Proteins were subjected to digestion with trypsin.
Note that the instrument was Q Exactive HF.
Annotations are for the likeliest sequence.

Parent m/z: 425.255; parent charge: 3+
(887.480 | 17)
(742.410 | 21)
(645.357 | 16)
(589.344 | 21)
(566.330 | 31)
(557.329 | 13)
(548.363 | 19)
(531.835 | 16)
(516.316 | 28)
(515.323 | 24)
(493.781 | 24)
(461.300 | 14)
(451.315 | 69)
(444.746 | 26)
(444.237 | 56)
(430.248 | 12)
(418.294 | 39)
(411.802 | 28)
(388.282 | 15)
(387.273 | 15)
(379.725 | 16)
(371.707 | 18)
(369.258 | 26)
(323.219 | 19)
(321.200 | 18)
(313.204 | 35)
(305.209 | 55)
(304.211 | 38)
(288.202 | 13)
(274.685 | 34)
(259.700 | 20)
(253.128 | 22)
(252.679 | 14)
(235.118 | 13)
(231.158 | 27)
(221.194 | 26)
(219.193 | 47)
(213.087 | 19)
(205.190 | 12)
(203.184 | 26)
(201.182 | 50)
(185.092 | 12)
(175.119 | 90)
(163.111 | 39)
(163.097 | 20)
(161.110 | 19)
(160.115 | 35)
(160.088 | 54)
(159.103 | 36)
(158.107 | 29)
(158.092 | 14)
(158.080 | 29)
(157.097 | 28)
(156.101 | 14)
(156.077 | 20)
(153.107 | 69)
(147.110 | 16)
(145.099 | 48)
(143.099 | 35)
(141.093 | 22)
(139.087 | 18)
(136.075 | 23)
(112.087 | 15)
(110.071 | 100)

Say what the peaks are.
175.119 [y1] | 288.202 [y2] | 387.273 [y3] | 516.316 [y4] | 645.357 [y5] | 742.410 [y6] | 371.707 [y6^2+] | 231.158 [b1^2+] | 379.725 [b4^2+] | 887.480 [b5] | 493.781 [b6^2+] | 158.092 [y1-NH3] | 369.258 [y3-H2O] | 515.323 [b2-NH3] | 112.087 [imm R-NH3]

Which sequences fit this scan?
1) (itraq8)-RAPEEVIR [99%]

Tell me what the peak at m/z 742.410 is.
The peak at m/z 742.410 is y6: the last 6 residues (PEEVIR), charge 1+.